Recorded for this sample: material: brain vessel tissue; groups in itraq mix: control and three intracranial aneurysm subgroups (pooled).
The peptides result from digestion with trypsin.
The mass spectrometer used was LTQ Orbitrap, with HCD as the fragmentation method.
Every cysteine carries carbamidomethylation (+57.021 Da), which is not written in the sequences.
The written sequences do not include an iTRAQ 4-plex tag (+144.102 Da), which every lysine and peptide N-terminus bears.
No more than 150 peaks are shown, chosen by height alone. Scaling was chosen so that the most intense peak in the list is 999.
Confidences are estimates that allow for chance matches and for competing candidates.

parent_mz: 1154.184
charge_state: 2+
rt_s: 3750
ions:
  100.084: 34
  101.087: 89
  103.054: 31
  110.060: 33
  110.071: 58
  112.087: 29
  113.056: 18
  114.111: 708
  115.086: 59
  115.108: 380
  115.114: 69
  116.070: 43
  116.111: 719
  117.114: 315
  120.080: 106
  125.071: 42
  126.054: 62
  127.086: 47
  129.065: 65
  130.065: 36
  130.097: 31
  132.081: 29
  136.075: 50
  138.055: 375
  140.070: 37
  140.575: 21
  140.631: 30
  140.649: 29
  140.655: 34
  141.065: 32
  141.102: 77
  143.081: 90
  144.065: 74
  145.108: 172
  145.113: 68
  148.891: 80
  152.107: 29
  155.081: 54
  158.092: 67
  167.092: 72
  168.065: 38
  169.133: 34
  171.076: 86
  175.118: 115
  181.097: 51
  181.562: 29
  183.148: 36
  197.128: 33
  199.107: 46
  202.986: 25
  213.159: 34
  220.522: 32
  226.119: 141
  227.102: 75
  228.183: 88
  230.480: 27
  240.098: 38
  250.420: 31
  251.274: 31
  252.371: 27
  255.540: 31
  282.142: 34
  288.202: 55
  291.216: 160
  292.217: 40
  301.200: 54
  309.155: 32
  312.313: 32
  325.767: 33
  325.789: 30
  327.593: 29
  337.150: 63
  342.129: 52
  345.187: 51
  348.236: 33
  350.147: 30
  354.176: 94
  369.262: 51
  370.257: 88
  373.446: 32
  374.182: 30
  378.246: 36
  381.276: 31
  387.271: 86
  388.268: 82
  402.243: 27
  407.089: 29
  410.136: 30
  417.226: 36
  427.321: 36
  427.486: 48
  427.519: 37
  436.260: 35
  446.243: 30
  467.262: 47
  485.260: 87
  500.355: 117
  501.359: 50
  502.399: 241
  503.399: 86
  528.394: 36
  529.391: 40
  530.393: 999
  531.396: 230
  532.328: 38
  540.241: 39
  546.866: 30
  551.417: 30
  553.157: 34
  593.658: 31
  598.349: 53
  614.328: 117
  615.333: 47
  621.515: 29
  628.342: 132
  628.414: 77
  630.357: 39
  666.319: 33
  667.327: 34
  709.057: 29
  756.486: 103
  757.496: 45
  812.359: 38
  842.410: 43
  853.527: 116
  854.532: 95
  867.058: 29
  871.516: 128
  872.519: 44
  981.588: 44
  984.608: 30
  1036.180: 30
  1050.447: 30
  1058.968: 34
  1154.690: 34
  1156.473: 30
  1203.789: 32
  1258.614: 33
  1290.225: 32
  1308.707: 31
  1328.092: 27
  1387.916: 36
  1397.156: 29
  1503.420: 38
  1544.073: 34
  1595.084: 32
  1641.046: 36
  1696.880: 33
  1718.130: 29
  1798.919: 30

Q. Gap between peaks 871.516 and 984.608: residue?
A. Gap of 113.092 observed, consistent with residue mass 113.084 for leucine or isoleucine (L/I).

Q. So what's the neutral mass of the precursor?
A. With 1.00728 as the proton mass, (m/z − 1.00728) × 2 = 2306.353 Da.

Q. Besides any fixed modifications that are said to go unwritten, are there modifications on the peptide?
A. Negative.

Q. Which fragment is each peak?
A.
175.118  y1
288.202  y2
387.271  y3
500.355  y4
628.414  y5
853.527  y7
981.588  y8
530.393  b2
756.486  b4
871.516  b5
984.608  b6
158.092  y1-17
369.262  y3-18
598.349  b8-18^2
502.399  a2
342.129  int PED
354.176  int QPQ
467.262  int QIQP
614.328  int KPED
112.087  R-17 immonium
145.108  tag ion
114.111  reporter ion
115.108  reporter ion
115.114  reporter ion
116.111  reporter ion
117.114  reporter ion
501.359  y4+i
503.399  a2+i
531.396  b2+i
615.333  int KPED+i
757.496  b4+i
854.532  y7+i
872.519  b5+i

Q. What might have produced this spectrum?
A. LKPEDITQIQPQQLVLR [0.99]

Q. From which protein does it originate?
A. Integrin beta-1 (ITGB1, P05556), residues 106 to 122.